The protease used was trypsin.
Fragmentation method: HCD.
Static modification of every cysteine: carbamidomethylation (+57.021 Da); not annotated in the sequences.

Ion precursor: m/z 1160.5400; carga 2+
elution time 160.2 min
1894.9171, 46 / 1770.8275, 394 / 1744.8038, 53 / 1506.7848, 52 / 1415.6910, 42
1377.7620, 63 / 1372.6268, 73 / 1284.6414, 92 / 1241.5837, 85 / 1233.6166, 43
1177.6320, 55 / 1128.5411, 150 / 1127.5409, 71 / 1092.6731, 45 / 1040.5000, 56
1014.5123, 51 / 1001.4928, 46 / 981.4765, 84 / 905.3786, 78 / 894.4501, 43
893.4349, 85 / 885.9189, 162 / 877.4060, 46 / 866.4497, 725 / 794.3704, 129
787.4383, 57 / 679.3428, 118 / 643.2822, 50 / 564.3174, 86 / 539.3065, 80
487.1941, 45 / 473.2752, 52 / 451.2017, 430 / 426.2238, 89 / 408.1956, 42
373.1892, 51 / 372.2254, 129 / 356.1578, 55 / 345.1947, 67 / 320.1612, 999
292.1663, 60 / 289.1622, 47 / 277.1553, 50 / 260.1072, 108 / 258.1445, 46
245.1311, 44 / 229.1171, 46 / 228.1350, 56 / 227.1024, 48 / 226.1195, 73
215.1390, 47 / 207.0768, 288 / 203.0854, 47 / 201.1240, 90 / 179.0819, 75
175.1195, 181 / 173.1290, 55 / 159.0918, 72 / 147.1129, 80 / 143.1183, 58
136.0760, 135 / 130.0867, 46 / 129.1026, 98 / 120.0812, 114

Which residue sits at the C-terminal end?
Arginine (R)

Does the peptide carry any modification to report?
Yes. Present: carbamylation on the N-terminus.

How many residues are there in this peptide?
A total of 20 residues.

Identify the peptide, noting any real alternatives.
(+43.01)-YIMVPSGNMGVFDPTEIHNR
How sure: 0.99

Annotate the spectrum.
120.0812 imm(F), 136.0760 imm(Y), 175.1195 y1, 179.0819 a1, 207.0768 b1, 245.1311 internal IM, 289.1622 y2, 292.1663 a2, 320.1612 b2, 356.1578 internal PSGN, 426.2238 y3, 451.2017 b3, 539.3065 y4, 866.4497 y7, 877.4060 y16-NH3++, 885.9189 y16++, 981.4765 y8, 1128.5411 y9, 1284.6414 y11, 1770.8275 y16

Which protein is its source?
Protein cornichon homolog 4 (CNIH4, Q9P003), residues 85 to 104.

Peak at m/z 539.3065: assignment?
mz=539.3065; ion=y4; description=the last 4 residues (IHNR), charge 1+

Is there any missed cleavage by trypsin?
Count: 0.

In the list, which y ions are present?
y1, y2, y3, y4, y7, y8, y9, y11 and y16.